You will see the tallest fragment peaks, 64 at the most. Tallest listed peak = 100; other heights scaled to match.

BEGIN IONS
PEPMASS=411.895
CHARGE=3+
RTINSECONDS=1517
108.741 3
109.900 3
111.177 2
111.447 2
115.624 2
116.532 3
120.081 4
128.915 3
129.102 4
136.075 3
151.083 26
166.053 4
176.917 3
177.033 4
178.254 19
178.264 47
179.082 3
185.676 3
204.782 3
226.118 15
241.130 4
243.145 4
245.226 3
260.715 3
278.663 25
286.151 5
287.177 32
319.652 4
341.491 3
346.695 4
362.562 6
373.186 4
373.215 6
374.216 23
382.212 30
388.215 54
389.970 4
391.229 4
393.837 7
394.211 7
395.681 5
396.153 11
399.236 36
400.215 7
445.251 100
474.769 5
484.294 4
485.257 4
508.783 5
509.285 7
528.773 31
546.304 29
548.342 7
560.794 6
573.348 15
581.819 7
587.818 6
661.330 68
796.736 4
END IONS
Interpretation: REIFDKARQA
Confidence: near certain
Formula: C53H88N18O16 | Theoretical neutral mass: 1232.6626 Da | Explained intensity: 52% | Cleavages seen: 7 of 9 | From protein: Transitional endoplasmic reticulum ATPase (VCP, P55072) | Location: 560-569 | Species: Homo sapiens | Observed mass: 1232.663 Da | Residues whose order the peaks leave open: R1-E2, Q9-A10
Peak assignments:
120.081 imm F
278.663 y5-NH3++
286.151 b2
287.177 y5++
374.216 y3
382.212 b3-NH3
399.236 b3
445.251 y4
474.769 y8++
508.783 b8++
509.285 b8++ isotope
546.304 b4
573.348 y5
661.330 b5

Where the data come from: Organism: Homo sapiens. The sample: material: brain tumor tissue; clinical group: medulloblastoma; extract: HLA class I immunoprecipitation (W6/32). No protease step here; the peptides were measured undigested. Fragmentation: CID; instrument: Orbitrap Fusion Lumos.